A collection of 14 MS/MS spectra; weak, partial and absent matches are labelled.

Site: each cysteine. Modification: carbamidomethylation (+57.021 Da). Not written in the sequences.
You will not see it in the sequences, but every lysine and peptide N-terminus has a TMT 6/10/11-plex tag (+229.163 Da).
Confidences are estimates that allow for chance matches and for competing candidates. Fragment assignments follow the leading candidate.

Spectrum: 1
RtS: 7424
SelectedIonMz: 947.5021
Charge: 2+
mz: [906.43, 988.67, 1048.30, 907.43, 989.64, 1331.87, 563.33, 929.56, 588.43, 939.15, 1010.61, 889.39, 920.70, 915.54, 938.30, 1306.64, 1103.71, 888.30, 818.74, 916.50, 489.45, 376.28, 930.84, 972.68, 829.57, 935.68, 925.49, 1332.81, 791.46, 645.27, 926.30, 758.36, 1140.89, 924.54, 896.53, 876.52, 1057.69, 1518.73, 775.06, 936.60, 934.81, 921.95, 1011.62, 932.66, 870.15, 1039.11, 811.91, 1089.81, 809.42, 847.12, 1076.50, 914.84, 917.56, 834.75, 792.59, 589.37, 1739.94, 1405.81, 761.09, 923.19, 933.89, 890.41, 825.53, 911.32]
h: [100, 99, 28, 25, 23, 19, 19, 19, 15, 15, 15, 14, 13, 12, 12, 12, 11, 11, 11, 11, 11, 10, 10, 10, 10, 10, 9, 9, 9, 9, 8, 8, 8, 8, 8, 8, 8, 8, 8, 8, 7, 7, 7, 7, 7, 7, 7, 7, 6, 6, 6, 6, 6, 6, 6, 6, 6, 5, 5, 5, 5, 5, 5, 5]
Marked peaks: 376.28 y1, 489.45 y2, 588.43 y3, 818.74 y5, 988.67 y7, 1103.71 y8, 1331.87 y10, 563.33 b3, 791.46 b5, 906.43 b6, 1076.50 b8, 1306.64 b10, 1405.81 b11, 1518.73 b12, 889.39 b6-NH3, 589.37 y3 iso1, 890.41 b6-NH3 iso1, 907.43 b6 iso1, 989.64 y7 iso1, 1332.81 y10 iso1
Sequence: MSDNNN(deam)GLTEVLK (secure)
PTMs: deamidation on N6; Elemental formula: C74[13C]8H138N18[15N]2O28S; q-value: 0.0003; Neutral mass: 1892.990 Da

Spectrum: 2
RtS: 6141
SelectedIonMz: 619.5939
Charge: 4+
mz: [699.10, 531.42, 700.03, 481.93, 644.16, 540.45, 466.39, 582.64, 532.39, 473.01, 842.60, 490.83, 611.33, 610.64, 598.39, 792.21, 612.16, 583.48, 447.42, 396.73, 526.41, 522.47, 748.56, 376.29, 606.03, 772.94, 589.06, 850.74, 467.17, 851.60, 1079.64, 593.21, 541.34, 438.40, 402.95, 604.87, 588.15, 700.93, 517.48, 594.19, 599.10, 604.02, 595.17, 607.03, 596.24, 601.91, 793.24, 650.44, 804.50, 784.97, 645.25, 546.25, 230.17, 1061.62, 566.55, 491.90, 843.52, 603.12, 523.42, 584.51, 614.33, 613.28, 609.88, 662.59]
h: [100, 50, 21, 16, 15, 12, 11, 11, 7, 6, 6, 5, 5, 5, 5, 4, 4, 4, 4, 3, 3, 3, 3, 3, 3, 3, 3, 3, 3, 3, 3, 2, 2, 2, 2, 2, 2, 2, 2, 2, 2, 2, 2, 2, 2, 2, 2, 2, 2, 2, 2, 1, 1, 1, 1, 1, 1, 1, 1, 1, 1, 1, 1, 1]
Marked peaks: 699.10 y14++, 466.39 y14+++, 748.56 y15++, 842.60 y17++, 396.73 b6++, 447.42 b7++, 490.83 b8++, 1079.64 b9, 540.45 b9++, 589.06 b10++, 481.93 b8-H2O++, 531.42 b9-H2O++
Sequence: HLGSPATSVPGMGLHPPGPPLAR (favoured)
Neutral mass: 2474.346 Da

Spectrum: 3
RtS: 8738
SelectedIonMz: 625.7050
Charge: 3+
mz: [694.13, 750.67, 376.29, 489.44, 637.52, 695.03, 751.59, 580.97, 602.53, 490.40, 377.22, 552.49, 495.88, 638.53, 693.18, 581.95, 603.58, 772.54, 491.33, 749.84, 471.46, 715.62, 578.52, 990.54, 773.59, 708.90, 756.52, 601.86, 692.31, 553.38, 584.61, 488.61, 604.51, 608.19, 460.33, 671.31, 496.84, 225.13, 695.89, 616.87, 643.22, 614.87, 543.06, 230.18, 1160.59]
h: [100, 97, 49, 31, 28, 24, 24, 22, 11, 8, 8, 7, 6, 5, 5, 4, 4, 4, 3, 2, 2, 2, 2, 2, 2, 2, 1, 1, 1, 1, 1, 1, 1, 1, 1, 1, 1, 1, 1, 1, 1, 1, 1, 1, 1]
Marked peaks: 376.29 y1, 489.44 y2, 602.53 y3, 772.54 y5, 990.54 b7, 495.88 b7++, 552.49 b8++, 1160.59 b9, 580.97 b9++, 637.52 b10++, 694.13 b11++, 750.67 b12++, 471.46 y2-H2O, 377.22 y1 iso1, 490.40 y2 iso1, 603.58 y3 iso1, 773.59 y5 iso1
Sequence: ESLCQ(deam)AALGLILK (favoured)
Neutral mass: 1874.093 Da

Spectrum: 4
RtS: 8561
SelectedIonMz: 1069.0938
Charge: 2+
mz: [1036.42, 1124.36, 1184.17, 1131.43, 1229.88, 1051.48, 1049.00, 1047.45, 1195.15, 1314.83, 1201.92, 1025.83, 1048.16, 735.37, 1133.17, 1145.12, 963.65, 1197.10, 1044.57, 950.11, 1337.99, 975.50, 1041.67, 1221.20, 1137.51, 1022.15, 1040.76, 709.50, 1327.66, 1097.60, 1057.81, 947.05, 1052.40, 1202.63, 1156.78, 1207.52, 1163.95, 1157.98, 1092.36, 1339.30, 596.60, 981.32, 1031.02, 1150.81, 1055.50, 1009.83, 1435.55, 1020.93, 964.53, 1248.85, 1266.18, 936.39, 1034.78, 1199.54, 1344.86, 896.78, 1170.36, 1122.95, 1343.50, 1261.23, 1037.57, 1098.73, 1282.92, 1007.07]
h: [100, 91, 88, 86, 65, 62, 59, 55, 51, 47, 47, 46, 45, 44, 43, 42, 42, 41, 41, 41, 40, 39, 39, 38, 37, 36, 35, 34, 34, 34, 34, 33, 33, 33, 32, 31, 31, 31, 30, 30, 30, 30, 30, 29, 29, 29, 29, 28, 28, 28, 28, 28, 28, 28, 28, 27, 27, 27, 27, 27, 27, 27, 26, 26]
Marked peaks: 596.60 y3, 709.50 y4, 735.37 b4, 1314.83 b9
Sequence: YNEVMATYLLLGYK selected as M+1 (uncertain)
Neutral mass: 2136.173 Da (M+1 peak)

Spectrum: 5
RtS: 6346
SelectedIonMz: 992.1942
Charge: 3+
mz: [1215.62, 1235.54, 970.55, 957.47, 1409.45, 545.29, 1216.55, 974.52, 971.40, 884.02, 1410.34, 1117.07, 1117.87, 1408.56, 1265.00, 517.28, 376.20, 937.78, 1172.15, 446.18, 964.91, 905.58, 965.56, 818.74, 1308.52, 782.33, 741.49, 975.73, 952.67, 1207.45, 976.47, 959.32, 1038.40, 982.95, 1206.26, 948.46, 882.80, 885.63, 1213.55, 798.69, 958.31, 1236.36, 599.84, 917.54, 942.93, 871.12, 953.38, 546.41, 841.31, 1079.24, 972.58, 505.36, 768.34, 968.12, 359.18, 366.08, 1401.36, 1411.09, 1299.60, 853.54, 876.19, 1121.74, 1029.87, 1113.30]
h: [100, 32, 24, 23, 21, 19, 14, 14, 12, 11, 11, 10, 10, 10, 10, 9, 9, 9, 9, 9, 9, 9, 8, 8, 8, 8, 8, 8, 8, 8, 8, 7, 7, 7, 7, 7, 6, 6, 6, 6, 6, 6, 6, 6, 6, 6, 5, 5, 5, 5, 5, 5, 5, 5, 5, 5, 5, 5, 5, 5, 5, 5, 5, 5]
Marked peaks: 376.20 y1, 505.36 y2, 905.58 y5, 782.33 y11++, 952.67 y14++, 1117.07 y18++, 1215.62 y20++, 1265.00 y21++, 1308.52 y22++, 446.18 b2, 545.29 b3, 741.49 b5, 1235.54 b21++, 517.28 a3, 546.41 b3 iso1
Sequence: ESVPVGTGNQLVTFQGQPERDEK selected as M+1 (secure)
PTMs: only the fixed ones; Elemental formula: C123[13C]8H211N33[15N]2O43; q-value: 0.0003; Neutral mass: 2973.561 Da (M+1 peak)

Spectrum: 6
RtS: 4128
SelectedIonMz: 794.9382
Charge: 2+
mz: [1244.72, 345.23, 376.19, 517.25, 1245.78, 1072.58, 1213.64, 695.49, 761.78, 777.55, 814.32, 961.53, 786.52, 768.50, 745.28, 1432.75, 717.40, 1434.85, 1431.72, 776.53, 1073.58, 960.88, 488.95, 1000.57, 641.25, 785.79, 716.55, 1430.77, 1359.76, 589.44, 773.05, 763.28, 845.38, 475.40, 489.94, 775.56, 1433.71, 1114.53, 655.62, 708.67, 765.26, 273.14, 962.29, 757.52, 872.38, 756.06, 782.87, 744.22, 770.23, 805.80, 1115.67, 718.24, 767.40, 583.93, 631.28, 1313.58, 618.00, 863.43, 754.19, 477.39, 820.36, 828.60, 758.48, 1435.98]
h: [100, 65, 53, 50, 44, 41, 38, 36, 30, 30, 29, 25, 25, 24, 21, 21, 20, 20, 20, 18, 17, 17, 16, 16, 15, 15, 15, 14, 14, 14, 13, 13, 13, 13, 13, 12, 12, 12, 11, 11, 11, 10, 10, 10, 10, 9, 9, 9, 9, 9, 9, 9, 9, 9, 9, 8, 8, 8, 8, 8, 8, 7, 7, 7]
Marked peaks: 376.19 y1, 475.40 y2, 589.44 y3, 717.40 y4, 845.38 y5, 1072.58 y7, 1244.72 y9, 345.23 b1, 517.25 b3, 631.28 b4, 872.38 b6, 1000.57 b7, 1114.53 b8, 1213.64 b9, 828.60 y5-NH3, 718.24 y4 iso1, 1073.58 y7 iso1, 1115.67 b8 iso1, 1245.78 y9 iso1
Sequence: N(deam)GDNIQQNVK (secure)
PTMs: deamidation on N1; Elemental formula: C61[13C]8H115N17[15N]2O23; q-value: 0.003; Neutral mass: 1587.862 Da

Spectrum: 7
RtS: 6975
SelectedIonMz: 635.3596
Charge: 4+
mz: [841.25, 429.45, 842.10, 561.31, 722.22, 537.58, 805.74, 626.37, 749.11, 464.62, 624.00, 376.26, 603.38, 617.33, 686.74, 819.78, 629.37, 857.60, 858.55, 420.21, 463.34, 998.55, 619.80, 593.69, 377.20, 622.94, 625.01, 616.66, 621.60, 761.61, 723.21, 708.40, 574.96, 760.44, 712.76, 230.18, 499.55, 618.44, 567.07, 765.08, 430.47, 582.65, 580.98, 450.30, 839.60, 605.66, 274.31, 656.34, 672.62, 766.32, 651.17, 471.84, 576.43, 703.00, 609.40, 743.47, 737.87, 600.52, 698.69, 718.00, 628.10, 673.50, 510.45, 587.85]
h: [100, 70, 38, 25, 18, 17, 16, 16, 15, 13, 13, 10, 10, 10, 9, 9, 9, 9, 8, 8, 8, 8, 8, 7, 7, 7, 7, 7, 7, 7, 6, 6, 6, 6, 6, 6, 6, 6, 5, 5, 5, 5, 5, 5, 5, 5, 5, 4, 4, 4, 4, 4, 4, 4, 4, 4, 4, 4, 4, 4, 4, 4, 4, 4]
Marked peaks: 376.26 y1, 463.34 y2, 576.43 y3, 760.44 y5, 857.60 y6, 429.45 y6++, 749.11 b11++, 805.74 b12++, 841.25 b13++
Sequence: SLRPEMENNPVLAPPSLSK selected as M+1 (secure)
PTMs: only the fixed ones; Elemental formula: C106[13C]8H191N27[15N]2O33S; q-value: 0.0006; Neutral mass: 2537.409 Da (M+1 peak)

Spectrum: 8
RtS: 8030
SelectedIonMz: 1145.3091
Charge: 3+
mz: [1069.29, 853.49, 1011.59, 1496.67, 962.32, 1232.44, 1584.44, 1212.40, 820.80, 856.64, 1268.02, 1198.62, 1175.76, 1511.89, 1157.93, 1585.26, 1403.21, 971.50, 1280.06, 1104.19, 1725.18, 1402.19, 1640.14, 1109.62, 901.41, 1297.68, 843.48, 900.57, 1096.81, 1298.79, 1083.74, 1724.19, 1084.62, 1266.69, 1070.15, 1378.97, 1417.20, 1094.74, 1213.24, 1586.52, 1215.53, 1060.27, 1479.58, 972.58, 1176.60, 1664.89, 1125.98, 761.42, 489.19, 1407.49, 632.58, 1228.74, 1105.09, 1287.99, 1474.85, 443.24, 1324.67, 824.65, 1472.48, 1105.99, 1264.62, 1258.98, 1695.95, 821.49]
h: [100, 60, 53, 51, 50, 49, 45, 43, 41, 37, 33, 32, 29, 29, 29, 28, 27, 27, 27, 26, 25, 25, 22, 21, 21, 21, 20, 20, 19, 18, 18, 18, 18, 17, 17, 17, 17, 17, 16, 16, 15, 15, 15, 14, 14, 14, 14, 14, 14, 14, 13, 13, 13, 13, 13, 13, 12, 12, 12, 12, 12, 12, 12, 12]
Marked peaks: 489.19 y2, 843.48 y6, 900.57 y7, 971.50 y8, 1198.62 y10, 1297.68 y11, 1511.89 y13, 1212.40 y20++, 1496.67 y26++, 443.24 b2, 1640.14 b12, 820.80 b12++, 962.32 b15++, 1069.29 b17++, 1175.76 b19++, 1232.44 b20++, 1268.02 b21++, 1402.19 b24++, 853.49 y15-H2O++, 1264.62 b11-H2O, 1060.27 b17-H2O++, 1109.62 b18-H2O++, 1011.59 b8 or b16++, 972.58 y8 iso1, 1298.79 y11 iso1
Sequence: NVPGGEIDASLKAPDVDVNIAGPDAALK (secure)
PTMs: only the fixed ones; Elemental formula: C143[13C]12H256N35[15N]3O48; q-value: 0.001; Neutral mass: 3432.905 Da

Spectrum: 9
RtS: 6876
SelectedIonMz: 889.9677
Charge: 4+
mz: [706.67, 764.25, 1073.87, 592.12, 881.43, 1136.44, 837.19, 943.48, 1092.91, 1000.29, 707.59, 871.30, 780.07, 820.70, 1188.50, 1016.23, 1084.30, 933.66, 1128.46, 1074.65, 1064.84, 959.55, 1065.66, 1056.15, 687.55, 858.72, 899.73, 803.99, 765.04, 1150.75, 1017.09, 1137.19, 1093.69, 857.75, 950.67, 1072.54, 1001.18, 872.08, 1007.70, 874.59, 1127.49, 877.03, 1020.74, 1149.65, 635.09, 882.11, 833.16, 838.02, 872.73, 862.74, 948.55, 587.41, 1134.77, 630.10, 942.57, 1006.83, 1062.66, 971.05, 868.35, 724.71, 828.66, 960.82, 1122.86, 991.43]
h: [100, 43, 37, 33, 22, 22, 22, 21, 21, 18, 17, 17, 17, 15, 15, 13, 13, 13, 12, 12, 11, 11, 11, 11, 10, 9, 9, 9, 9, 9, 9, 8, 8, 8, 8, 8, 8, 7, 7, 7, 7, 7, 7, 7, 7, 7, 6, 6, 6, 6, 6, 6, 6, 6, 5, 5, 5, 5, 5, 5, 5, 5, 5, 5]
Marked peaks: 587.41 y3, 592.12 y8++, 706.67 y11++, 764.25 y12++, 820.70 y13++, 943.48 y16++, 1000.29 y17++, 1136.44 y20++, 948.55 b7, 1062.66 b9, 1149.65 b10, 687.55 b12++, 780.07 b14++, 837.19 b15++, 959.55 b18++, 1016.23 b19++, 1073.87 b20++, 1188.50 b23++, 899.73 y15++ or y25+++, 1092.91 y19++ or b21-H2O++
Sequence: IGVFNTSGGSHSGQNSGTLN(deam)GGDVINLRPNK (probable)
PTMs: deamidation on N20; Elemental formula: C145[13C]8H248N44[15N]2O51; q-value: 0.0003; Neutral mass: 3555.842 Da

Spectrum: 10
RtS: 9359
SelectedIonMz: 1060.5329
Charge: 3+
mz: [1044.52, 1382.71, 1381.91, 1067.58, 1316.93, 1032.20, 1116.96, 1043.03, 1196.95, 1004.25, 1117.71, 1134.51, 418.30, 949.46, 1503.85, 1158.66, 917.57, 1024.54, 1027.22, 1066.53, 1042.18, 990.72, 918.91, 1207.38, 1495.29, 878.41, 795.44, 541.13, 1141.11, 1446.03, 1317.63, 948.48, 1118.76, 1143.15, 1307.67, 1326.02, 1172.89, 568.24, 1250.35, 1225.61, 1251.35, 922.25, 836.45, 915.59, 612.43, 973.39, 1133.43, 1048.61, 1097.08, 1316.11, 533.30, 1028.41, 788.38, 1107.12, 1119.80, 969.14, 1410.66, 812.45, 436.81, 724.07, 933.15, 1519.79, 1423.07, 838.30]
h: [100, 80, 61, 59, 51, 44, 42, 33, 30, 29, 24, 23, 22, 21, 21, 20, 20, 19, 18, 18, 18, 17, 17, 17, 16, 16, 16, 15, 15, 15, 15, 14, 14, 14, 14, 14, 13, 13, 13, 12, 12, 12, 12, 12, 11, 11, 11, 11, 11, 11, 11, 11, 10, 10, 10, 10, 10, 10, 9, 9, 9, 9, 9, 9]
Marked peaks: 418.30 y3, 788.38 y7, 948.48 y8, 990.72 y18++, 917.57 b16++, 1066.53 b19++, 812.45 b6-NH3, 1107.12 b20-H2O++, 795.44 y14++ or b14++
Sequence: ISGNLDSPEGGFDAIMQVAVCGSLIGWR selected as M+1 (outside chance); alternatively ISGN(deam)LDSPEGGFDAIMQVAVCGSLIGWR (outside chance)
The extra dalton could be deamidation or an isotope peak.
Neutral mass: 3178.577 Da (M+1 peak)

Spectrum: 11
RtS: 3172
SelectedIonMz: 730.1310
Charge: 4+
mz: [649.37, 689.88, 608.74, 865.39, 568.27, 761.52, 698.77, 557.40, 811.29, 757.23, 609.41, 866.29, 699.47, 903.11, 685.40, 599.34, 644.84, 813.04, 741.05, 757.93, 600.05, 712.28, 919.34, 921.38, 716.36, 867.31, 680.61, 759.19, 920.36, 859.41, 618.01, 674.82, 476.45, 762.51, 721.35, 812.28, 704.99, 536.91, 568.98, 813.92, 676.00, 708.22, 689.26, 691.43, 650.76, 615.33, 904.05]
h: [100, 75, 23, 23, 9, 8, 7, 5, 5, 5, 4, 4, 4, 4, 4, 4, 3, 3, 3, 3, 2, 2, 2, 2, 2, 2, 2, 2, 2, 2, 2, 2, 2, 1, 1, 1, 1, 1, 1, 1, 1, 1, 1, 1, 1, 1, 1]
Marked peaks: 699.47 b4
Sequence: LRLSCLSIRESEYSSSLGILASSC (outside chance)
Neutral mass: 2916.495 Da

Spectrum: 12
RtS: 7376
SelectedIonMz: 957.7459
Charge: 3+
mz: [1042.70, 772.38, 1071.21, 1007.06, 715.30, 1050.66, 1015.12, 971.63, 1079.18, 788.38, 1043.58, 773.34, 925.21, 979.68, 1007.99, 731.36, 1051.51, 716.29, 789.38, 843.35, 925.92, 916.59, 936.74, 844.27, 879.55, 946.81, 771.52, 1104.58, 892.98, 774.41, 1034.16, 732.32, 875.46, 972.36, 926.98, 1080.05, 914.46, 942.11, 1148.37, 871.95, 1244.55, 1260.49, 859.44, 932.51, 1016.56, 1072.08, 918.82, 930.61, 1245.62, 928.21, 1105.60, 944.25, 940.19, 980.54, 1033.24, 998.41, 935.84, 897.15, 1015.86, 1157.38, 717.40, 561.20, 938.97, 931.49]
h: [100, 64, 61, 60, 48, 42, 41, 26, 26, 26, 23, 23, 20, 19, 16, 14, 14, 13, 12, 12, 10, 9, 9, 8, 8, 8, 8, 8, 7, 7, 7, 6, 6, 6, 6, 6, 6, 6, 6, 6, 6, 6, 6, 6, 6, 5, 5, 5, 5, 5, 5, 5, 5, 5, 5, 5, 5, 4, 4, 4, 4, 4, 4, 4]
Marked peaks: no ion series assigned
Sequence: unidentified
Neutral mass: 2870.216 Da

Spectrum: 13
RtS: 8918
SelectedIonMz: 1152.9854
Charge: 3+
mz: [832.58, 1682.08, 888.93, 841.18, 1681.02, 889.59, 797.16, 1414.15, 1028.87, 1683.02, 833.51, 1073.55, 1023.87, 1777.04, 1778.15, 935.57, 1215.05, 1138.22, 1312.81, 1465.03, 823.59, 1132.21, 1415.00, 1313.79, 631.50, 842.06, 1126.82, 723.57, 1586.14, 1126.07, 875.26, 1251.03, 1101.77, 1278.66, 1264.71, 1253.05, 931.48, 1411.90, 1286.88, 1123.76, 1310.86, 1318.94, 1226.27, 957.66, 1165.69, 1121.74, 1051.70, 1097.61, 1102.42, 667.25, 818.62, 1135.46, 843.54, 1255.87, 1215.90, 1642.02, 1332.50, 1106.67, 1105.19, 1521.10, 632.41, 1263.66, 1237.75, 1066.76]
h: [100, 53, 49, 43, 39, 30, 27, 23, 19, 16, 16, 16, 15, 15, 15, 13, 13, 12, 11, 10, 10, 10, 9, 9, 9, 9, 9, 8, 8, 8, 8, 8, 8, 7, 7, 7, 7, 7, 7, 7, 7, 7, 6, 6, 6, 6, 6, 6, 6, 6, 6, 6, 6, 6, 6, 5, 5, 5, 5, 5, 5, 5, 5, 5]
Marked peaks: 631.50 y5, 843.54 y7, 957.66 y8, 1028.87 y9, 1255.87 y11, 1312.81 y12, 1411.90 y13, 1681.02 y16, 841.18 y16++, 935.57 b7, 1165.69 b9, 1264.71 b10, 797.16 b13++, 832.58 b14++, 1777.04 b15, 888.93 b15++, 1023.87 b18++, 1073.55 b19++, 1101.77 b20++, 1215.05 b22++, 1251.03 b23++, 1414.15 b26++, 1521.10 b28++, 1642.02 b30++, 1123.76 y10-H2O, 1237.75 y11-H2O, 723.57 a5, 1313.79 y12 iso1, 1778.15 b15 iso1
Sequence: SLAHLALN(deam)DVSLQALPGDVGNLANLVTLELR (favoured); alternatively SLAHLALNDVSLQ(deam)ALPGDVGNLANLVTLELR (outside chance)
Positional isomers that this scan does not fully resolve.
Neutral mass: 3455.934 Da

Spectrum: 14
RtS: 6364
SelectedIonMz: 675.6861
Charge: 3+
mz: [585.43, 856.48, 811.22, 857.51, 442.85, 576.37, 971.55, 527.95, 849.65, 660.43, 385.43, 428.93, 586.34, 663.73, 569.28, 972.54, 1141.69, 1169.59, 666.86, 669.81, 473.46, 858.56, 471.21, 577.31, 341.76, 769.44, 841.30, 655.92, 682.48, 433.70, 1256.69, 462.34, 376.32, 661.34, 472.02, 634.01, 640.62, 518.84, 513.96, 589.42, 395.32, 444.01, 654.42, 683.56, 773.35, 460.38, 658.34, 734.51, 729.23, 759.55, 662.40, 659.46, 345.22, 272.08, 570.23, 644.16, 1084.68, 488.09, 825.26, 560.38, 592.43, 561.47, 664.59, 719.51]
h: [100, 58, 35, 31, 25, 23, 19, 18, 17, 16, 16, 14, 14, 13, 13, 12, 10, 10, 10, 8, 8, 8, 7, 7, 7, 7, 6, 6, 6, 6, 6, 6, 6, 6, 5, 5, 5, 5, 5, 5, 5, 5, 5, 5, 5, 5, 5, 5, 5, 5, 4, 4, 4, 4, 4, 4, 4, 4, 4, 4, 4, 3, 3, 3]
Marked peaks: 460.38 y4, 589.42 y5, 660.43 y6, 759.55 y7, 856.48 y8, 428.93 y8++, 971.55 y9, 1084.68 y10, 1141.69 y11, 1256.69 y12, 345.22 b1, 569.28 b3, 682.48 b4, 341.76 b4++, 769.44 b5, 385.43 b5++, 442.85 b6++, 471.21 b7++, 527.95 b8++, 1169.59 b9, 585.43 b9++, 634.01 b10++, 518.84 b8-H2O++, 576.37 b9-H2O++, 654.42 a4, 669.81 precursor-H2O+++, 570.23 b3 iso1, 661.34 y6 iso1, 857.51 y8 iso1, 972.54 y9 iso1
Sequence: DSHLSN(deam)GLDPVAETAIR (secure)
PTMs: deamidation on N6; Elemental formula: C83[13C]4H142N23[15N]O31; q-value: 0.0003; Neutral mass: 2024.036 Da

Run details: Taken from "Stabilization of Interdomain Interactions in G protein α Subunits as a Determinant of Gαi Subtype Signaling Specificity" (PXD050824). The sample was sourced from Homo sapiens. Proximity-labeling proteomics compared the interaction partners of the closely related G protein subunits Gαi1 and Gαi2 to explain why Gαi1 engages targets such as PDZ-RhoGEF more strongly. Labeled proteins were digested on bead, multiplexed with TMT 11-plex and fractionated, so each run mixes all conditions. Proteins were digested with trypsin. Mass spectrometer: Orbitrap Fusion. Fragmentation method: CID. Fragment masses are of low resolution, good to about 0.5 m/z.